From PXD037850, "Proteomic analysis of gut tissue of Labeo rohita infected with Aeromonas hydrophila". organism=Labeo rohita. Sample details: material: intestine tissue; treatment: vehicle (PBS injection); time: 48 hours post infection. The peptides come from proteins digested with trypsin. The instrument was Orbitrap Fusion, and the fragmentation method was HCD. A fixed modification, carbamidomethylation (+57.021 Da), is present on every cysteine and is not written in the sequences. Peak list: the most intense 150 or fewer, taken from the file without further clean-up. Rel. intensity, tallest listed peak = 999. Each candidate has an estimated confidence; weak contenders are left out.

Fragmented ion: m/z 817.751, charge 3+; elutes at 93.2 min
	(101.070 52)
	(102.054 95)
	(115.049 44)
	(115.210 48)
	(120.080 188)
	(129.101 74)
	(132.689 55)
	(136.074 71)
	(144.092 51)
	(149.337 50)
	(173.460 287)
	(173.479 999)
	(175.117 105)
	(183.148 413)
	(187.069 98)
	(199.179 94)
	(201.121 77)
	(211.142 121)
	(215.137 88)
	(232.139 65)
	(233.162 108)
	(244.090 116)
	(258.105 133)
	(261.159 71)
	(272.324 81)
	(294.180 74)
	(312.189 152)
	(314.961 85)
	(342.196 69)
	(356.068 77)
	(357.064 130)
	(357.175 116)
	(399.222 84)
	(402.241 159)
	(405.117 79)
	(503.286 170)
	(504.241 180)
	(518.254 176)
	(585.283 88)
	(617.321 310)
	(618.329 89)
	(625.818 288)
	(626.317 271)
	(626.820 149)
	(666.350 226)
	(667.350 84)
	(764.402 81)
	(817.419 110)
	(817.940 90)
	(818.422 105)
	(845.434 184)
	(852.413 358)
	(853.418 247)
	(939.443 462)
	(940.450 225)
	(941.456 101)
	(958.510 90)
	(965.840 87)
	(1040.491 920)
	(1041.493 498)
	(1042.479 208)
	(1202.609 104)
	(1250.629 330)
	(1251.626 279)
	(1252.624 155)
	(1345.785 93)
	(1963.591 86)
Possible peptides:
- IFQEVIDLGGEPITSGEYTGLGR (confidence 50%)
- IFQEVIDLGGEPITSGEYTGIGR (confidence 50%)
I/L variants: identical fragment masses.
Neutral mass: 2450.231 Da
Ions assigned, taking the likeliest candidate: 1040.491 y(10), 1041.493 y(10) isotope, 939.443 y(9), 183.148 internal PI-CO, 852.413 y(8), 1250.629 y(12), 617.321 b(5), 625.818 y(12)^2, 1251.626 y(12) isotope, 626.317 y(12)^2 isotope, 853.418 y(8) isotope, 666.350 y(6), 940.450 y(9) isotope, 120.080 imm. F, 845.434 b(7), 504.241 internal FQEV, 518.254 b(4), 503.286 y(5), 402.241 y(4), 1252.624 y(12) 2nd isotope, 312.189 internal PIT, 626.820 y(12)^2 2nd isotope, 258.105 internal QE, 211.142 internal PI, 244.090 internal GGE, 357.175 internal QEV, 233.162 a(2), 175.117 y(1), 941.456 y(9) 2nd isotope, 187.069 internal GE, 102.054 imm. E, 958.510 b(8), 618.329 b(5) isotope, 215.137 internal IT, 585.283 internal PITSGE, 399.222 internal IDLG, 667.350 y(6) isotope, 294.180 internal PIT-H2O, 261.159 b(2), 136.074 imm. Y, 342.196 internal EVI, 232.139 y(2), 101.070 imm. Q, 115.049 internal GG